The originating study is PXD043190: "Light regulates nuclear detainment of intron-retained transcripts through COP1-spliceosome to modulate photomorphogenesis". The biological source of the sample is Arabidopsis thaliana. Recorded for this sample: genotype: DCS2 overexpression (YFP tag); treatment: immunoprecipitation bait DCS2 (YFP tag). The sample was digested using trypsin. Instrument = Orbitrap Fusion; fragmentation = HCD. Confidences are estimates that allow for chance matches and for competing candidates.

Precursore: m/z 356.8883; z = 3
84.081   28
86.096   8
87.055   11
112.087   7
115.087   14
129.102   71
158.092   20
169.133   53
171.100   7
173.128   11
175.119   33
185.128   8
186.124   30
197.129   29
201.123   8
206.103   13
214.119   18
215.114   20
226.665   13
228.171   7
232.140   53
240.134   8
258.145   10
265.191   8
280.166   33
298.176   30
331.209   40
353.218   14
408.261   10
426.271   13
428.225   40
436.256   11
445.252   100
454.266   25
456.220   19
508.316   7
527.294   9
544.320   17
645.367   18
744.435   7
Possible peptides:
- VKPVTVNVGR, 0.98
PTMs: none
Monoisotopic mass: 1067.6451 Da
Bond coverage: 8 of 9
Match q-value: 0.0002
Precursor neutral mass: 1067.643 Da
Termini: one end was not made by the enzyme
Order not fixed by the main ion series: V1-K2
Peak annotations: 175.119: y1 | 232.140: y2 | 331.209: y3 | 445.252: y4 | 544.320: y5 | 645.367: y6 | 744.435: y7 | 228.171: b2 | 158.092: y1-17 | 215.114: y2-17 | 428.225: y4-17 | 527.294: y5-17 | 508.316: b5-17 | 169.133: internal PV-28 | 173.128: internal VT-28 | 186.124: internal VN-28 | 197.129: internal PV | 201.123: internal VT | 214.119: internal VN | 280.166: internal PVT-18 | 298.176: internal PVT | 426.271: internal KPVT | 84.081: immonium K-17 | 87.055: immonium N | 112.087: immonium R-17